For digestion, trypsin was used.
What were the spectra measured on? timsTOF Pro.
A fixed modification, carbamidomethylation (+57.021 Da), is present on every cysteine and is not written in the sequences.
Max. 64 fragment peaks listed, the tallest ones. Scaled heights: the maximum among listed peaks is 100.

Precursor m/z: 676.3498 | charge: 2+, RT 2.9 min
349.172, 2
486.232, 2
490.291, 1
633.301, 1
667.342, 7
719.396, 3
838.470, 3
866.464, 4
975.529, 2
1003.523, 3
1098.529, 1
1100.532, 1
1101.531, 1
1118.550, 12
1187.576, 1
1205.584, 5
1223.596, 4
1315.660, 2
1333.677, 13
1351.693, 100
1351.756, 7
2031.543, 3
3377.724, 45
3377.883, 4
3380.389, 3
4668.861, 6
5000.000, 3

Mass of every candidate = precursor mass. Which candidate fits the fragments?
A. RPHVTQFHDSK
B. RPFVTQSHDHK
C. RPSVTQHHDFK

Choice A (RPHVTQFHDSK).

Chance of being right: 0.99
Peak labels:
349.17	y3
486.23	y4
490.29	b4
633.30	y5
667.34	precursor-H2O++
719.40	b6
838.47	a7
866.46	b7
975.53	a8
1003.52	b8
1098.53	y9
1100.53	b9-H2O
1101.53	b9-NH3
1118.55	b9
1187.58	b10-H2O
1205.58	b10
1351.69	precursor